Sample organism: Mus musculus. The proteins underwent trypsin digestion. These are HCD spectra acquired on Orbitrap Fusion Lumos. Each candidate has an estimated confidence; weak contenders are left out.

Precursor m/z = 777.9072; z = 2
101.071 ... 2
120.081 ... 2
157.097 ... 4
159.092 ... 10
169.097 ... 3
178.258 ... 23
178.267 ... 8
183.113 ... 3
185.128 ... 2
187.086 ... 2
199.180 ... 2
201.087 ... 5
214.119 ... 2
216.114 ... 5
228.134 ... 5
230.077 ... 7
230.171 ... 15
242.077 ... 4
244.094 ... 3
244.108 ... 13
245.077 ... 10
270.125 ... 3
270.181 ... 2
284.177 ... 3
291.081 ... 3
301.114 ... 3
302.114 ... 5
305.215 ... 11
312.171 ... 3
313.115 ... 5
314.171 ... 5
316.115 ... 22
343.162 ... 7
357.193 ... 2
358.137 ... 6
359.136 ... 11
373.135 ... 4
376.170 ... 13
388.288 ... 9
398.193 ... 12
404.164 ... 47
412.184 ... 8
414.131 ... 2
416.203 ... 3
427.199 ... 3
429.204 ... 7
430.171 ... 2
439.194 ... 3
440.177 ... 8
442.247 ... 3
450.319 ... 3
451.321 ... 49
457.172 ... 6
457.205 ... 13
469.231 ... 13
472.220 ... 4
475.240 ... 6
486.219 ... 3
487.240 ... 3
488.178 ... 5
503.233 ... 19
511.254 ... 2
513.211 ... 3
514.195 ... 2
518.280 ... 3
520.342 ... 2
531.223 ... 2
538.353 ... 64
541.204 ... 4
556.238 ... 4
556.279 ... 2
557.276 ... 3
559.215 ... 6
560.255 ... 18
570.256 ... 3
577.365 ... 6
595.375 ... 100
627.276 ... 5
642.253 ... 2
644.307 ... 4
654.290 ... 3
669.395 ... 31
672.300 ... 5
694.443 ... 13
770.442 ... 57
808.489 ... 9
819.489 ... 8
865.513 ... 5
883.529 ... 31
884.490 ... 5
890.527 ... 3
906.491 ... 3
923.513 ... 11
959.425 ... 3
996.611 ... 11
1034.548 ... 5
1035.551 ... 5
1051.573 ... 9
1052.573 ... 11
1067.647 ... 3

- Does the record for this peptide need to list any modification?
  Yes, the following: a TMTpro tag on K11.

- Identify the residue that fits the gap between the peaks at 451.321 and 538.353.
  With a residue mass of 87.032, serine (S) matches the gap of 87.032.

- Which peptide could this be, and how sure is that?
  1. GWDEALLTMSK(tmtpro) 90%

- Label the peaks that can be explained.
  y1+ 451.321, y2+ 538.353, y3+ 669.395, y4+ 770.442, y5+ 883.529, y6+ 996.611, y7+ 1067.647, b2+ 244.108, b3+ 359.136, b4+ 488.178, b5+ 559.215, b6+ 672.300, y2-H2O+ 520.342, y5-H2O+ 865.513, b5-H2O+ 541.204, b6-H2O+ 654.290, a2+ 216.114, a5+ 531.223, a6+ 644.307, int(EAL) 314.171, int(DEA) 316.115, imm(W) 159.092, whole tag 305.215